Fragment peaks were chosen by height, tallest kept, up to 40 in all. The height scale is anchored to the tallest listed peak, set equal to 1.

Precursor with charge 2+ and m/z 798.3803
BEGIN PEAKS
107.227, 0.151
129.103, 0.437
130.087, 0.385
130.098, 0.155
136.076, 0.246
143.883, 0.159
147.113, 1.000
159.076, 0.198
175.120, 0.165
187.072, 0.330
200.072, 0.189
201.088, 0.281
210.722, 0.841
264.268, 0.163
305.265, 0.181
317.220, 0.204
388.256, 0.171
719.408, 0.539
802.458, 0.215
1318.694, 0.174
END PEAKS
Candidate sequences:
  DANGPFQM(+15.99)PAYAAVK (90%)
Molecular formula: C71H106N18O22S | Precursor error: +0.7 ppm | Explained intensity: 57% | Backbone bonds with an ion: 5 of 14 | Species: Cupriavidus necator
Fragment matches:
BEGIN PEAKS
107.227, 0.151 n/a
129.103, 0.437 y1-H2O
130.087, 0.385 y1-NH3
130.098, 0.155 n/a
136.076, 0.246 immonium Y
143.883, 0.159 n/a
147.113, 1.000 y1
159.076, 0.198 a2
175.120, 0.165 n/a
187.072, 0.330 b2
200.072, 0.189 n/a
201.088, 0.281 n/a
210.722, 0.841 n/a
264.268, 0.163 n/a
305.265, 0.181 n/a
317.220, 0.204 y3
388.256, 0.171 y4
719.408, 0.539 y7
802.458, 0.215 n/a
1318.694, 0.174 n/a
END PEAKS

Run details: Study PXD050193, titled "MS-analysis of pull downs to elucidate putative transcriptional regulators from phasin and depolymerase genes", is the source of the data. The sample is from Cupriavidus necator H16. Recorded for this sample: strain: Re2058/pCB113 (derived from H16); material: promoter pull-down eluate from crude protein extract; medium: mineral salts medium with canola oil and urea; treatment: promoter DNA pull-down. For digestion, trypsin was used. Instrument of acquisition: Q Exactive HF. Fragment peaks have been charge-reduced to 1+ wherever their charge could be determined.